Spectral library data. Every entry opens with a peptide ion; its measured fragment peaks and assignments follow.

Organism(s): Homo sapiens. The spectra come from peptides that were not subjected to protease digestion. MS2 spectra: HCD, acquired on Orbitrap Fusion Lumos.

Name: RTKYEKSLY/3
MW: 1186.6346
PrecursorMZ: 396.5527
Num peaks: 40
110.071 52
119.049 7
120.081 44
129.102 53
132.102 6
136.076 100 imm. Y
147.044 8
165.055 47
166.086 15
173.129 12
180.113 8
182.081 56 y1
201.123 6
221.961 10
240.134 11
253.093 6
258.099 7
261.164 20
275.126 13
275.183 7
278.024 7
326.862 17
366.209 10
371.655 6
381.217 12
386.251 12 b3
403.730 15 b6^2
429.236 18
431.245 5
447.246 19 b7^2
461.174 16
480.256 6
480.784 6
481.281 10
489.790 14
494.784 5 b8-H2O^2
503.787 10 b8^2
678.358 12 b5
695.385 7
806.451 9 b6
Posterior probability: 0.99